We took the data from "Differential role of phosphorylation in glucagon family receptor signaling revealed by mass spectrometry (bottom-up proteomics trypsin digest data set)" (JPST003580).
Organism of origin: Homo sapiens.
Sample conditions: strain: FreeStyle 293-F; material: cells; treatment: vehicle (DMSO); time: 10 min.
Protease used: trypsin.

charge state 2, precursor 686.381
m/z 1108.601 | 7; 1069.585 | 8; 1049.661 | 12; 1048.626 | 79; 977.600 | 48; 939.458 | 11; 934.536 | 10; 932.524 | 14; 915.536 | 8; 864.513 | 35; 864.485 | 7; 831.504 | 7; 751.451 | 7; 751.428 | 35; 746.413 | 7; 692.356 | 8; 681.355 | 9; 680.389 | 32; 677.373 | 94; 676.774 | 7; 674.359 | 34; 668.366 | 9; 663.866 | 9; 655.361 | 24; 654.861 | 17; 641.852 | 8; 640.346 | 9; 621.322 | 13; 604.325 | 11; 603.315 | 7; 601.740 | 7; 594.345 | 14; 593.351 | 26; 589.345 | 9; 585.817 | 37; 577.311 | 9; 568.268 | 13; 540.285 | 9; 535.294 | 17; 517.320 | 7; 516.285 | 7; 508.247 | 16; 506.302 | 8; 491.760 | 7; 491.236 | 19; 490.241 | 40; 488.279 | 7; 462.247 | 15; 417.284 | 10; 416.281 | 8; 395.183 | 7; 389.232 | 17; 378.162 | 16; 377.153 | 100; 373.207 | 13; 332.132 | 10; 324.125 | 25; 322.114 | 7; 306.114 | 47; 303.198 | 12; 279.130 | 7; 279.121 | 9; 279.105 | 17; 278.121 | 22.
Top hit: [+57.0215]-EHALLAYTLGVK 0.70; alternatively E[+57.0215]HALLAYTLGVK 0.15; alternatively EH[+57.0215]ALLAYTLGVK 0.05
Precursor neutral mass: 1370.747 Da
Assignments under the best match: {"y3": 303.198, "b2-18": 306.114, "b2": 324.125, "b3-18": 377.153, "y4": 416.281, "b4-18": 490.241, "b4": 508.247, "y5": 517.320, "b9^2+": 535.294, "y11^2+": 593.351, "b5-18": 603.315, "b11-18^2+": 604.325, "b5": 621.322, "b6-18": 674.359, "p-18^2+": 677.373, "y6": 680.389, "b6": 692.356, "y7": 751.428, "y8": 864.513, "y9": 977.600, "y10": 1048.626, "b9": 1069.585, "b10-18": 1108.601}